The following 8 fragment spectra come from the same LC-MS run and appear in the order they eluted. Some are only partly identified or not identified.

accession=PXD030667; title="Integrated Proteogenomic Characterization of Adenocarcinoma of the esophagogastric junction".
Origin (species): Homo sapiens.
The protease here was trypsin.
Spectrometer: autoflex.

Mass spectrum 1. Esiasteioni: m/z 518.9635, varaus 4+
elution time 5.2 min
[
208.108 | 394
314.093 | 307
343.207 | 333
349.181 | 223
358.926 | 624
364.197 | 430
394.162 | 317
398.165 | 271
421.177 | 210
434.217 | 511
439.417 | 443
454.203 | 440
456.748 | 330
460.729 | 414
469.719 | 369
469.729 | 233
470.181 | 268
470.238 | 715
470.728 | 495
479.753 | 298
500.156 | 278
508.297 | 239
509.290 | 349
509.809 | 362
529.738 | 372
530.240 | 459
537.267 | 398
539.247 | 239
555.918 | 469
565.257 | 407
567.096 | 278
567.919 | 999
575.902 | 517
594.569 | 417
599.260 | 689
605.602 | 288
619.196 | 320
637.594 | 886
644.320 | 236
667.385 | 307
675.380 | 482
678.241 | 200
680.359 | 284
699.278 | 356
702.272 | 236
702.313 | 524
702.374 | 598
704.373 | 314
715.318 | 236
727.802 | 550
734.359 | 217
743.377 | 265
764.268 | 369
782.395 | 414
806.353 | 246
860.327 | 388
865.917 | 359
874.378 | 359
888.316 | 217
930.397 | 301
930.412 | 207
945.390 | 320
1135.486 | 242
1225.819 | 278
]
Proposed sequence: GSEDS[+79.9663]PPKHAGNNESHSSR
ID confidence: 0.50
Competing matches: GS[+79.9663]EDSPPKHAGNNESHSSR, 0.05
Assignments (first sequence): 702.313 y6, 530.240 y10++ 13C, 860.327 b8-H2O, 529.738 y10++, 930.397 y8, 349.181 y3

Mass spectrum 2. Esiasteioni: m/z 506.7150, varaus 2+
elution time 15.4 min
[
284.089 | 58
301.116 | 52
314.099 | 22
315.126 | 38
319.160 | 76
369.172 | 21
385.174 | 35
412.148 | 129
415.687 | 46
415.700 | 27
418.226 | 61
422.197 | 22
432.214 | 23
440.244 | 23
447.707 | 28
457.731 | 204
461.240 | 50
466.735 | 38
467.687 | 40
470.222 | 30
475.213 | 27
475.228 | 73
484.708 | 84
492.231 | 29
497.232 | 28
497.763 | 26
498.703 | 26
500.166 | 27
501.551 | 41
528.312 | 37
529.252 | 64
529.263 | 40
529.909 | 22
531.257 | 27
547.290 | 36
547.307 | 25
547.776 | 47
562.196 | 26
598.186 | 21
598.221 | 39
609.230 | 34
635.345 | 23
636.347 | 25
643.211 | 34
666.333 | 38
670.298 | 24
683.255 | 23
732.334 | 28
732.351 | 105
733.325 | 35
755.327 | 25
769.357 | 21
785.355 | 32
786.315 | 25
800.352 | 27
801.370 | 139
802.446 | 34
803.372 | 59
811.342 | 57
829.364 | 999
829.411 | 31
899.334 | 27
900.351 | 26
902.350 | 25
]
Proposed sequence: LS[+79.9663]GEQVDGK
ID confidence: 0.99
Assignments: 457.731 prec-H3PO4++, 801.370 y8-H3PO4, 732.351 y7, 319.160 y3, 418.226 y4, 529.263 y5-NH3, 497.232 b5-H3PO4, 899.334 y8, 369.172 b4-H3PO4

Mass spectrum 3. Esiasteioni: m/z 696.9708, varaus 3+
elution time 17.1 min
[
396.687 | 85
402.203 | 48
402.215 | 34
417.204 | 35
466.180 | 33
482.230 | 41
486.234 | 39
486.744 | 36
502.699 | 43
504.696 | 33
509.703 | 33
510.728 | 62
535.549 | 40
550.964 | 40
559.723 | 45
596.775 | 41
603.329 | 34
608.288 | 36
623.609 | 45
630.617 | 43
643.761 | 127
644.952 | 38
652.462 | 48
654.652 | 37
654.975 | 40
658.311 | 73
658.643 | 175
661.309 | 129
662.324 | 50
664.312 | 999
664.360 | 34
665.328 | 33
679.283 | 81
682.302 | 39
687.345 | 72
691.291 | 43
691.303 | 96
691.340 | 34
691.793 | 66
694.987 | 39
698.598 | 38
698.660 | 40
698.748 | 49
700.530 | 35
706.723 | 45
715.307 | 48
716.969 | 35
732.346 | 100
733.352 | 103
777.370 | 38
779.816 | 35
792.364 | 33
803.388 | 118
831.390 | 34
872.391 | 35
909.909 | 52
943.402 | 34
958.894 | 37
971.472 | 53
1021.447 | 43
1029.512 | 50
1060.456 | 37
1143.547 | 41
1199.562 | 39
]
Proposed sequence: TGSRPSS[+79.9663]HGGGGPAAAEEEVR
ID confidence: 0.40
Competing matches: TGSRPS[+79.9663]SHGGGGPAAAEEEVR, 0.35; TGS[+79.9663]RPSSHGGGGPAAAEEEVR, 0.05
Assignments (first sequence): 664.312 prec-H3PO4+++, 661.309 y5, 643.761 b14++, 803.388 y7, 732.346 y6, 691.303 prec-NH3+++, 396.687 b8-H3PO4++, 679.283 b15++, 510.728 b12-H3PO4++, 971.472 y9, 402.203 y7++, 559.723 b12++, 502.699 b10++, 482.230 b5-NH3, 1199.562 y13, 486.234 y9++, 402.215 b4, 792.364 b8-H3PO4

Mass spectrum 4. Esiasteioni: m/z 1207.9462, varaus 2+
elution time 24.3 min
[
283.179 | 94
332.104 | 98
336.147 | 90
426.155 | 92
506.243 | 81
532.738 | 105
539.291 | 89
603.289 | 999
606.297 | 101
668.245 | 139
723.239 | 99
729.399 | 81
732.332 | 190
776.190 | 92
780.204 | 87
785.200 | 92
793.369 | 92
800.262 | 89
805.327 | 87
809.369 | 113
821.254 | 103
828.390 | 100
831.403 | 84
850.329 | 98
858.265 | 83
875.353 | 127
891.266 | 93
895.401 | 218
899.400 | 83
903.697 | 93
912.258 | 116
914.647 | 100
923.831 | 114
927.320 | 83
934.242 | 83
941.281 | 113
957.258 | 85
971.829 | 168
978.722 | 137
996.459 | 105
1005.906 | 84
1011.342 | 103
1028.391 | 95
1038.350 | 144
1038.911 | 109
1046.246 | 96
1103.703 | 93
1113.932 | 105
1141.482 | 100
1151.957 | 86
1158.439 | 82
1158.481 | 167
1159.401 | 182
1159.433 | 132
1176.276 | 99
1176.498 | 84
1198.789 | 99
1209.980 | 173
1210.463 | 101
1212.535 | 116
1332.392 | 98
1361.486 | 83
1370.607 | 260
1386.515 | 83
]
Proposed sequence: EDSC[+57.0215]SGSDAGS[+79.9663]AAGSTYEPSPM[+15.9949]R
ID confidence: 0.30
Competing matches: EDSC[+57.0215]SGSDAGSAAGS[+79.9663]TYEPSPM[+15.9949]R, 0.25; EDSC[+57.0215]SGS[+79.9663]DAGSAAGSTYEPSPM[+15.9949]R, 0.15; EDSC[+57.0215]S[+79.9663]GSDAGSAAGSTYEPSPM[+15.9949]R, 0.10
Assignments (first sequence): 603.289 y5, 895.401 y7, 732.332 y6, 996.459 y8, 723.239 b7, 332.104 b3, 1332.392 b14, 891.266 b9-H2O, 539.291 y5-CH4SO, 831.403 y7-CH4SO, 506.243 y4

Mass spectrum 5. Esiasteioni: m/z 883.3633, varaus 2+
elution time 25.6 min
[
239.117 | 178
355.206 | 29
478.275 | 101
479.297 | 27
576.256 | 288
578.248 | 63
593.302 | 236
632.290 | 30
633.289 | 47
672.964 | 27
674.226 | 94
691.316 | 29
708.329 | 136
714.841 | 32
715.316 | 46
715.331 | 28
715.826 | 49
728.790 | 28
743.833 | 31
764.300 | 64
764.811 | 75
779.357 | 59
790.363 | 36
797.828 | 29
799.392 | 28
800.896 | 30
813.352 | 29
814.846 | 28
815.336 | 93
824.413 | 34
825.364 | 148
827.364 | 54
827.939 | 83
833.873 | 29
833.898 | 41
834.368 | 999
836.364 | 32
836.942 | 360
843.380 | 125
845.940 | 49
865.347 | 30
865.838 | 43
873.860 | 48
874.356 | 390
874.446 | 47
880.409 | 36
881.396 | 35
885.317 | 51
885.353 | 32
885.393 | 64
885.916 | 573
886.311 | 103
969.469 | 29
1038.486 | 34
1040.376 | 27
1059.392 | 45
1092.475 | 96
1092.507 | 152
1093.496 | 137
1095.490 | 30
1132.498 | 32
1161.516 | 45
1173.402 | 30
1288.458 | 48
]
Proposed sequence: HTGPNS[+79.9663]PDTANDGFVR picked at isotope +1
ID confidence: 0.75
Assignments: 834.368 prec-H3PO4++ 13C, 874.356 prec-NH3++, 593.302 y5, 886.311 b8, 478.275 y4, 674.226 b6, 873.860 prec-H2O++, 833.873 prec-H3PO4++, 1040.376 b10-H2O

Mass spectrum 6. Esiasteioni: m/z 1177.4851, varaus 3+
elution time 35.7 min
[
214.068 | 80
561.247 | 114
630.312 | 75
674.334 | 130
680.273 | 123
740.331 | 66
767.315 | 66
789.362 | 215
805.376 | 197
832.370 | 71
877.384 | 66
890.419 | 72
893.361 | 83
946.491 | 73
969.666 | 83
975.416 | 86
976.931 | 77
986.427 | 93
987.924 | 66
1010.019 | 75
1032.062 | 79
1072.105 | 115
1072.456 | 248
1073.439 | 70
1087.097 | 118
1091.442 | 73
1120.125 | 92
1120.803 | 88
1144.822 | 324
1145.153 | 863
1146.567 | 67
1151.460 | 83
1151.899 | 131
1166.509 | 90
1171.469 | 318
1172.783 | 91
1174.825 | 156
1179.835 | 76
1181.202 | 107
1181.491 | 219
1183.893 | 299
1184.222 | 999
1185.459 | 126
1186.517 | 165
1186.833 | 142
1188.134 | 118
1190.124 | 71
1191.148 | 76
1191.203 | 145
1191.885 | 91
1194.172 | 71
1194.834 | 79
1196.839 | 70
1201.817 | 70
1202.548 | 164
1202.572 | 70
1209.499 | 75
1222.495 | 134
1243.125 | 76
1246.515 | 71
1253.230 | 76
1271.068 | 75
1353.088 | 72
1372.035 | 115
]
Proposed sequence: SSSLDALDADSEGEGHS[+79.9663]EPSHIC[+57.0215]YTPGSQSSSR
ID confidence: 0.45
Competing matches: SSSLDALDADS[+79.9663]EGEGHSEPSHIC[+57.0215]YTPGSQSSSR, 0.30; SSSLDALDADSEGEGHSEPS[+79.9663]HIC[+57.0215]YTPGSQSSSR, 0.05
Assignments (first sequence): 1145.153 prec-H3PO4+++ 13C, 1144.822 prec-H3PO4+++, 1171.469 prec-H2O+++, 789.362 b8, 805.376 y8, 674.334 b7, 561.247 b6, 975.416 b10, 1151.460 b22++, 832.370 y15++, 740.331 y13++

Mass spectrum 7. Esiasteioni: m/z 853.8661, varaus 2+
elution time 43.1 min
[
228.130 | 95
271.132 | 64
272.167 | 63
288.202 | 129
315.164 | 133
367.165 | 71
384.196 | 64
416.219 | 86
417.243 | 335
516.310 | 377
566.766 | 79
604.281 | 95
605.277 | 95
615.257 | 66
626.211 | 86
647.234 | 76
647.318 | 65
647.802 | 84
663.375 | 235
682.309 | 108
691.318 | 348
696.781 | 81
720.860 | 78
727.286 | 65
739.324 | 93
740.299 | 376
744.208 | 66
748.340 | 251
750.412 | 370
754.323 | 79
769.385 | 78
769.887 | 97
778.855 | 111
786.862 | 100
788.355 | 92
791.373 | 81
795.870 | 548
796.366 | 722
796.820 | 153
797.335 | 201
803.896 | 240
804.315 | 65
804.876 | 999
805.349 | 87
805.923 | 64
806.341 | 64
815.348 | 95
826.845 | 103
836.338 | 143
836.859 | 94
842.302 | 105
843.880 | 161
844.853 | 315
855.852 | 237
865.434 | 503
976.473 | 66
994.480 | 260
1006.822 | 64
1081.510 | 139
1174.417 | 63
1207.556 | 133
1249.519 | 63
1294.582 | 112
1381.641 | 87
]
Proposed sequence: LNSSGS[+79.9663]SEDSFVEIR
ID confidence: 0.90
Competing matches: LNSS[+79.9663]GSSEDSFVEIR, 0.10
Assignments (first sequence): 804.876 prec-H3PO4++, 865.434 y7, 516.310 y4, 740.299 y13++, 750.412 y6, 691.318 y13-H3PO4++, 417.243 y3, 844.853 prec-H2O++, 994.480 y8, 748.340 y14-H3PO4++, 663.375 y5, 797.335 y14++, 1081.510 y9, 1207.556 y11-H3PO4, 315.164 b3, 288.202 y2, 1294.582 y12-H3PO4, 842.302 b8, 604.281 y11-H3PO4++, 228.130 b2, 626.211 b6, 647.802 y12-H3PO4++, 696.781 y12++, 615.257 b7-H3PO4, 976.473 y8-H2O

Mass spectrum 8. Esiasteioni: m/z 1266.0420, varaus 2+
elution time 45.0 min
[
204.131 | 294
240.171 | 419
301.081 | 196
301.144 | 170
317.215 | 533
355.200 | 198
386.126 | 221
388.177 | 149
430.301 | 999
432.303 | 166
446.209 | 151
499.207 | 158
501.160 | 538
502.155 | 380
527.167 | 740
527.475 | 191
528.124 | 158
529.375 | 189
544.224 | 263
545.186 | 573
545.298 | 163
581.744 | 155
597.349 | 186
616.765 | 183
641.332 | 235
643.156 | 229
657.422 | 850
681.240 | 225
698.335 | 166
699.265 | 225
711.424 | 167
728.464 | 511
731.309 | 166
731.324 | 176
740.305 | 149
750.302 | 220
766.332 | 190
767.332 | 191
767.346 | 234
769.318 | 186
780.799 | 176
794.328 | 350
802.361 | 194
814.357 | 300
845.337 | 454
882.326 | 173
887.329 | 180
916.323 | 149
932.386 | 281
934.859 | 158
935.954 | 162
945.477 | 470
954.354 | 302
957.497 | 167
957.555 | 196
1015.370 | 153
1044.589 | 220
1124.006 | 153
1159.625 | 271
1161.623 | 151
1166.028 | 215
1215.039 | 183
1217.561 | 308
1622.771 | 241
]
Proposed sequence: T[+79.9663]SGSDDPGIC[+57.0215]SNTDSTQAQVLLGK
ID confidence: 0.30
Competing matches: TSGSDDPGIC[+57.0215]S[+79.9663]NTDSTQAQVLLGK, 0.25; TSGS[+79.9663]DDPGIC[+57.0215]SNTDSTQAQVLLGK, 0.15; TS[+79.9663]GSDDPGIC[+57.0215]SNTDSTQAQVLLGK, 0.15
Assignments (first sequence): 430.301 y4, 657.422 y6, 545.186 b6-H3PO4, 317.215 y3, 728.464 y7, 204.131 y2, 1159.625 y11, 643.156 b6, 699.265 b8-H3PO4, 1044.589 y10, 957.555 y9, 529.375 y5, 711.424 y7-NH3, 935.954 y18-H2O++, 528.124 b5, 388.177 internal STQA